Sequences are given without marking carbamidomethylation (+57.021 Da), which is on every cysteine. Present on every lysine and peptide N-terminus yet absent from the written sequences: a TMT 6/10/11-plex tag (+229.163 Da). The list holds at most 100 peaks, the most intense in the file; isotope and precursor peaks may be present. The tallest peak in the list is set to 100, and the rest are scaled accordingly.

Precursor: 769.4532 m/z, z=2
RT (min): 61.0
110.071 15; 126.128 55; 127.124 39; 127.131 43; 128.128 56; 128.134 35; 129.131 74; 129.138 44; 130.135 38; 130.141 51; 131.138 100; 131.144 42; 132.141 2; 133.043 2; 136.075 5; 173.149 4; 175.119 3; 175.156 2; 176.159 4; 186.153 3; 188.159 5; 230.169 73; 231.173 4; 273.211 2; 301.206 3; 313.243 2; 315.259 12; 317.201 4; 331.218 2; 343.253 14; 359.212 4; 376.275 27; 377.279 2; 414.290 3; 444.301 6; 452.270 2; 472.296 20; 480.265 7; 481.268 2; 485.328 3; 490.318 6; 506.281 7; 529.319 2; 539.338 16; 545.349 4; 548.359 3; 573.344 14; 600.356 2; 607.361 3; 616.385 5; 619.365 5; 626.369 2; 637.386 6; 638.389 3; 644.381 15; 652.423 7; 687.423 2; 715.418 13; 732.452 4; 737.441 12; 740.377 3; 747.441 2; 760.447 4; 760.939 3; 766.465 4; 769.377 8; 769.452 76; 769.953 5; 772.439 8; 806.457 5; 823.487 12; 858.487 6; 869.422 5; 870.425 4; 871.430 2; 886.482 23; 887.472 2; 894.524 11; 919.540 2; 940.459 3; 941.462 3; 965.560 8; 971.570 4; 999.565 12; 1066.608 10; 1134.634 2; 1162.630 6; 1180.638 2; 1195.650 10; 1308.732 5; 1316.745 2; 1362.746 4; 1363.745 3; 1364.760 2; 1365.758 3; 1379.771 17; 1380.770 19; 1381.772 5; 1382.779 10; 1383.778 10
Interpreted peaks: [(376.275, "y1 +K"), (539.338, "y2 +Y"), (652.423, "y3 +L"), (766.465, "y4 +N"), (823.487, "y5 +G"), (894.524, "y6 +A"), (965.560, "y7 +A"), (1066.608, "y8 +T"), (1195.650, "y9 +E"), (343.253, "b1 +L"), (472.296, "b2 +E"), (573.344, "b3 +T"), (644.381, "b4 +A"), (715.418, "b5 +A"), (772.439, "b6 +G"), (886.482, "b7 +N"), (999.565, "b8 +L"), (1162.630, "b9 +Y"), (806.457, "y5-NH3"), (626.369, "b4-H2O"), (315.259, "a1"), (444.301, "a2"), (545.349, "a3"), (616.385, "a4"), (687.423, "a5"), (858.487, "a7"), (971.570, "a8"), (1134.634, "a9"), (760.447, "precursor-H2O++"), (760.939, "precursor-NH3++"), (769.452, "precursor++"), (136.075, "imm Y"), (230.169, "cleaved tag"), (126.128, "reporter"), (127.124, "reporter"), (127.131, "reporter"), (128.128, "reporter"), (128.134, "reporter"), (129.131, "reporter"), (129.138, "reporter"), (130.135, "reporter"), (130.141, "reporter"), (131.138, "reporter"), (131.144, "reporter"), (132.141, "reporter 13C"), (231.173, "cleaved tag 13C"), (377.279, "y1 13C"), (769.953, "precursor++ 13C")]
Match: LETAAGNLYK, probability 99%
Formula: C64[13C]8H118N14[15N]2O20
Calculated mass: 1536.8917 Da
Bonds covered: 9 of 9
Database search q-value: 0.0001
Precursor neutral mass: 1536.892 Da

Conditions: Derived from Drosophila melanogaster. Sample conditions: material: embryos; time: 18-24 h after egg laying; extract: anti-HA immunoprecipitation; mixed conditions: BRWD3-HA IP and Oregon-R control IP, 3 replicates each. Proteolysis: trypsin. These are HCD spectra acquired on Orbitrap Fusion.